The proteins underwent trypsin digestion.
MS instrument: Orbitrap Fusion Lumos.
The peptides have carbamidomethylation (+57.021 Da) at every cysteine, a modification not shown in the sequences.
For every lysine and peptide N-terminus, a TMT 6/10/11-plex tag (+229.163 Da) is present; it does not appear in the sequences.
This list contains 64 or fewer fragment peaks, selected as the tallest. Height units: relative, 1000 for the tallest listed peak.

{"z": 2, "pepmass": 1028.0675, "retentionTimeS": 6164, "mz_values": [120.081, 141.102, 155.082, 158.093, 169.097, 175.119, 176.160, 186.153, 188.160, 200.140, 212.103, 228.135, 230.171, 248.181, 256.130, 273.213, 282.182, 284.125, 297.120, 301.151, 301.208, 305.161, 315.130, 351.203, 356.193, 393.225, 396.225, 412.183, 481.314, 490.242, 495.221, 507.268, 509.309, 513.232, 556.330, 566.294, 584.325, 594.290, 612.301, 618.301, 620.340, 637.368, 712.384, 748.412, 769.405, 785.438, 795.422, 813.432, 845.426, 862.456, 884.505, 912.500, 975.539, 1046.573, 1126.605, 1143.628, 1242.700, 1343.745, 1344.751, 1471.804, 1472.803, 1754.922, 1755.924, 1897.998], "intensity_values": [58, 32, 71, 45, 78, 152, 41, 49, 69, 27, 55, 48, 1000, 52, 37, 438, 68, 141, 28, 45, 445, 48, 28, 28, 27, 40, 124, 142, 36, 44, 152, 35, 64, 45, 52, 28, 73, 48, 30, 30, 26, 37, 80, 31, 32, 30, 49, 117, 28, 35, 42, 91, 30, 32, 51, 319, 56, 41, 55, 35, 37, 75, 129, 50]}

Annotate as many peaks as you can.
m/z 175.119: y1+ +R
m/z 393.225: y3+ +AF
m/z 507.268: y4+ +N
m/z 748.412: y6+ +LQ
m/z 862.456: y7+ +N
m/z 975.539: y8+ +L
m/z 1046.573: y9+ +A
m/z 1143.628: y10+ +P
m/z 1242.700: y11+ +V
m/z 1343.745: y12+ +T
m/z 1471.804: y13+ +Q
m/z 1754.922: y16+ +PGE
m/z 301.208: b1+ +A
m/z 584.325: b4+ +PGE
m/z 712.384: b5+ +Q
m/z 813.432: b6+ +T
m/z 912.500: b7+ +V
m/z 158.093: y1-NH3+
m/z 305.161: y2-NH3+
m/z 490.242: y4-NH3+
m/z 618.301: y5-NH3+
m/z 845.426: y7-NH3+
m/z 1126.605: y10-NH3+
m/z 795.422: b6-H2O+
m/z 273.213: a1+
m/z 556.330: a4+
m/z 785.438: a6+
m/z 884.505: a7+
m/z 141.102: int PA-CO
m/z 155.082: int PG
m/z 169.097: int PA
m/z 200.140: int LN-CO
m/z 228.135: int LN
m/z 282.182: int PAL
m/z 284.125: int PGE
m/z 297.120: int GEQ-H2O
m/z 315.130: int GEQ
m/z 356.193: int NLQ
m/z 396.225: int PALN
m/z 412.183: int PGEQ
m/z 509.309: int PALNL
m/z 513.232: int PGEQT
m/z 612.301: int PGEQTV
m/z 637.368: int PALNLQ
m/z 120.081: immonium F
m/z 230.171: tag ion
m/z 1344.751: y12+ 13C
m/z 1472.803: y13+ 13C
m/z 1755.924: y16+ 13C

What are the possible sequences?
APGEQTVPALNLQNAFR
Confidence in the match: near certain

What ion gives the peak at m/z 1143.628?
The peak at m/z 1143.628 belongs to y10+, i.e. the last 10 residues (PALNLQNAFR), charge 1+.

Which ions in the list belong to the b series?
b1, b4, b5, b6 and b7.